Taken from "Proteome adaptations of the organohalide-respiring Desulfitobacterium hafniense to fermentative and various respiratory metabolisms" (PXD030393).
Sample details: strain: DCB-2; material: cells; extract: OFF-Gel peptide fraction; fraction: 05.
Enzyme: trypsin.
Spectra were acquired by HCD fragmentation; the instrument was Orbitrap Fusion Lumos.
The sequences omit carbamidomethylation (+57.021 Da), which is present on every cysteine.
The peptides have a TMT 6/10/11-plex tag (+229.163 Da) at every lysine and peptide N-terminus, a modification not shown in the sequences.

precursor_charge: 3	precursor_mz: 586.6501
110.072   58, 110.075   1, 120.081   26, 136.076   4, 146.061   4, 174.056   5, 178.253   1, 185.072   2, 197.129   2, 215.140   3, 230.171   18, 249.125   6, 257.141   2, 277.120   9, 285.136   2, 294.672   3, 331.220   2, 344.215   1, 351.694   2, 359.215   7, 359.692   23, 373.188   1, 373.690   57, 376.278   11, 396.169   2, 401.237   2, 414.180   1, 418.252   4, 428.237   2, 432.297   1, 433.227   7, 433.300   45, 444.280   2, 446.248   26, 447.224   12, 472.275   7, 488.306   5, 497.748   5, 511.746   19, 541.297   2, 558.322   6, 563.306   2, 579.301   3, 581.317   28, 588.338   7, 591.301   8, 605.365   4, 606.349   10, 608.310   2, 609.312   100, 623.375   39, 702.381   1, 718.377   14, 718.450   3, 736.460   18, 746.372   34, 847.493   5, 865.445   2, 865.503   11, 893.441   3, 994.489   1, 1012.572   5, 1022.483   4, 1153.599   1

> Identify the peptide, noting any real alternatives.
ESYHFEIW[Trp->Kynurenin]GK [probable, 90%]

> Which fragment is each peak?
{"y1+": 376.278, "y2+": 433.300, "y3+": 623.375, "y4+": 736.460, "y5+": 865.503, "y6+": 1012.572, "b1+": 359.215, "b2+": 446.248, "b3+": 609.312, "b4+": 746.372, "b4++": 373.690, "b5+": 893.441, "b5++": 447.224, "b6+": 1022.483, "b6++": 511.746, "y3-H2O+": 605.365, "y3-NH3+": 606.349, "y4-H2O+": 718.450, "y5-H2O+": 847.493, "b2-H2O+": 428.237, "b3-H2O+": 591.301, "a1+": 331.220, "a2+": 418.252, "a3+": 581.317, "a4+": 718.377, "a5+": 865.445, "a6+": 994.489, "internal-FE-CO": 249.125, "internal-HF-CO": 257.141, "internal-FE": 277.120, "internal-HF": 285.136, "internal-HFE-H2O": 396.169, "internal-HFE": 414.180, "imm H": 110.072, "imm F": 120.081, "imm Y": 136.076, "intact tag": 230.171}

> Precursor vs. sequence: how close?
The calculated m/z comes out at 586.6469, for an error of +5.4 ppm.

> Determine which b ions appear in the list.
b1, b2, b3, b4, b5 and b6.

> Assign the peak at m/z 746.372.
The peak at m/z 746.372 is the ion b4+, which here means the first 4 residues (ESYH), charge 1+.

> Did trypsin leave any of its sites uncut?
Count: 0.